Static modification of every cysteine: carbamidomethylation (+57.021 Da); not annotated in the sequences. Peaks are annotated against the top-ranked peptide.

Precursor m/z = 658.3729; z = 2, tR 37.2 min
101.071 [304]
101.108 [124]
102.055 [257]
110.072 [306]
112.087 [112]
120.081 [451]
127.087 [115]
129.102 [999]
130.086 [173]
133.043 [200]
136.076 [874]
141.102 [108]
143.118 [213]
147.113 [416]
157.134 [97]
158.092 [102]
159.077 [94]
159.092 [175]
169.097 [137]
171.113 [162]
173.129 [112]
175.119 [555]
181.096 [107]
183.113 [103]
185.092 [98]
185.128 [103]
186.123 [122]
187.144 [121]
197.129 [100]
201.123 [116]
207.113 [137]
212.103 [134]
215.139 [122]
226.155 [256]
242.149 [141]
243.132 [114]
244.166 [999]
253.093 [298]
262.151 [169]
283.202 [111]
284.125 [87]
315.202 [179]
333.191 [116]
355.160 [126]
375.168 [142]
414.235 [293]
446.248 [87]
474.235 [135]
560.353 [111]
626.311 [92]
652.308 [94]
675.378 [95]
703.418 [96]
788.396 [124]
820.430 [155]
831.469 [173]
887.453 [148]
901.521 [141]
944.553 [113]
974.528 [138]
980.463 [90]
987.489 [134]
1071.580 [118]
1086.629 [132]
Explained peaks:
175.119 y1 +R
831.469 y7
944.553 y8 +L
1086.629 y10 +AA
158.092 y1-NH3
212.103 b2-H2O
284.125 b3-NH3
355.160 b4-NH3
101.071 a1
112.087 imm R-NH3
Best candidate: QTAALQQVLSTR, 90%
Modified residues: none
Monoisotopic mass: 1314.7256 Da
Precursor error: +4.3 ppm
Explained intensity: 15%
Bonds covered: 4 of 11
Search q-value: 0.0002
Source protein: Mediator of RNA polymerase II transcription subunit 16 (MED16, Q9Y2X0)
Protein positions: 514-525
Organism: Homo sapiens
Observed mass: 1314.731 Da

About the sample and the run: This one is from Homo sapiens. Peptides were generated by digestion with trypsin. The fragmentation method was HCD, and the measurements were made on Q Exactive.